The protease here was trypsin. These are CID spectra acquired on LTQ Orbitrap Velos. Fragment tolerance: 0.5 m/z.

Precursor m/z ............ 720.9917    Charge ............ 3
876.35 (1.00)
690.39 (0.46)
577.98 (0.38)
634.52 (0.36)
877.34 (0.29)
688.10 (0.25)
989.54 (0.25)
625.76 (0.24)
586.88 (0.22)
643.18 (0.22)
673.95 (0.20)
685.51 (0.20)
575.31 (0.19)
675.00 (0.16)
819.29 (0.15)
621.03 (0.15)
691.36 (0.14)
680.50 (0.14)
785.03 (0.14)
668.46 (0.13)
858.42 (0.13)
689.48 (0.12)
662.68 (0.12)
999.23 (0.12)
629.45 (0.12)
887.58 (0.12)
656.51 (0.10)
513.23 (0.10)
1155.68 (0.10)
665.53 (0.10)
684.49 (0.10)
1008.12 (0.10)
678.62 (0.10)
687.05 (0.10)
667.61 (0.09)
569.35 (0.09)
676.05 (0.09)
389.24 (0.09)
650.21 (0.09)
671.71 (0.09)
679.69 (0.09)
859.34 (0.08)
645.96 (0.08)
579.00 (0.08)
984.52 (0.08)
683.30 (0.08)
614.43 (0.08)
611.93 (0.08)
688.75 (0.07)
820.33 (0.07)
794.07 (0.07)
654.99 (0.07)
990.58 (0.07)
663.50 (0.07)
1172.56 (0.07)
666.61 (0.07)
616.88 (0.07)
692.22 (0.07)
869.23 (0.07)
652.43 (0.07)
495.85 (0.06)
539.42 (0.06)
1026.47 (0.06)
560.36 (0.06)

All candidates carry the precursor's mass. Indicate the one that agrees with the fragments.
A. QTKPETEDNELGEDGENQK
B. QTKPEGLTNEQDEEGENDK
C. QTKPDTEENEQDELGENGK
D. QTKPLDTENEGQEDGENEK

A = QTKPETEDNELGEDGENQK.

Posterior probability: 99%
Labelled peaks: y8 = 876.35; y6 = 690.39; b10-H2O++ = 577.98; b11-H2O++ = 634.52; y8 isotope = 877.34; y9 = 989.54; b10++ = 586.88; b6 = 685.51; y5 = 575.31; y7 = 819.29; y6 isotope = 691.36; b14-H2O++ = 785.03; b6-NH3 = 668.46; y8-H2O = 858.42; b18++ or y18-H2O++ = 1008.12; y18+++ = 678.62; y3 = 389.24; b12++ = 671.71; y8-H2O isotope = 859.34; y7 isotope = 820.33; b14++ = 794.07; y9 isotope = 990.58; b10 = 1172.56; y11++ = 616.88; b9-NH3 = 1026.47